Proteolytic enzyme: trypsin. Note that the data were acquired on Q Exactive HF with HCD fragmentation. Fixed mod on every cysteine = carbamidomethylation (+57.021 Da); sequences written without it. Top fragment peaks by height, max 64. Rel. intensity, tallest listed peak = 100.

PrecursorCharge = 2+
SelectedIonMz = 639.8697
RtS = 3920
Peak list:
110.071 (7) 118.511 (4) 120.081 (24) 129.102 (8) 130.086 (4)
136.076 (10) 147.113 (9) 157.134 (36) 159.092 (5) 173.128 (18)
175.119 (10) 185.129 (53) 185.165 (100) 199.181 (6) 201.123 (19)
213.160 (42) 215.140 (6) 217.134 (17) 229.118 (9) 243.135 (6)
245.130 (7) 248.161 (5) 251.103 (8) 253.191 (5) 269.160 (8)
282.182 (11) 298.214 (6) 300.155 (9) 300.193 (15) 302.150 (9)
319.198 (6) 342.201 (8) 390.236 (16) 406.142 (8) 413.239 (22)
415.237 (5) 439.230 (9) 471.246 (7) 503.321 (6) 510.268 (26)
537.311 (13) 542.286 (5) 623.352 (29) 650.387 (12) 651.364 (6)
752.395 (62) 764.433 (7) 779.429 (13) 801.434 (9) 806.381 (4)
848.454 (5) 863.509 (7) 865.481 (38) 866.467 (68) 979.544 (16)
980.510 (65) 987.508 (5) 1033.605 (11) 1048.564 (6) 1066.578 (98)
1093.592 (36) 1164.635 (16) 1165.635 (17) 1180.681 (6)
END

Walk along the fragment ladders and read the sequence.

The neutral mass is 1277.725 Da for the 2+ precursor at m/z 639.8697.

Beginning at water plus a proton (19.018), read the y ions from the C-terminus:
y1 147.113: +128.095 = K
y2 248.161: +101.048 = T
y3 319.198: +71.037 = A
y4 390.236: +71.038 = A
y5 503.321: +113.085 = L/I
y6 650.387: +147.066 = F
y7 779.429: +129.042 = E
y8 866.467: +87.038 = S
y9 979.544: +113.077 = L/I
y10 1066.578: +87.034 = S
y11 1165.635: +99.057 = V
Remainder from the last y ion to MH+: 113.10 = L/I

Here is the b series, read from the N-terminus and starting from a proton (1.007):
b2 213.160: +212.153 = a mass that would fit L/I + V
b3 300.193: +87.033 = S

So the match is LVSLSEFIAATK, and its mass works out to 1277.723 Da. Telling L from I takes more than these masses.

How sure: very high, 99%
Peak labels: 120.08 is F immonium, 129.10 is y1-H2O, 130.09 is y1-NH3, 147.11 is y1, 173.13 is SL-CO internal, 185.17 is a2, 201.12 is SL internal, 213.16 is b2, 248.16 is y2, 282.18 is b3-H2O, 300.19 is b3, 319.20 is y3, 390.24 is y4, 503.32 is y5, 650.39 is y6, 779.43 is y7, 848.45 is y8-H2O, 866.47 is y8, 979.54 is y9, 1048.56 is y10-H2O, 1066.58 is y10, 1165.64 is y11
Looks chimeric with: LALDLEIATYR/2 at m/z 639.36, with 175.12 is y1, 185.13 is b2, 298.21 is b3, 413.24 is b4, 439.23 is y3, 510.27 is y4, 623.35 is y5, 752.40 is y6, 865.48 is y7, 980.51 is y8, 1093.59 is y9, 1164.64 is y10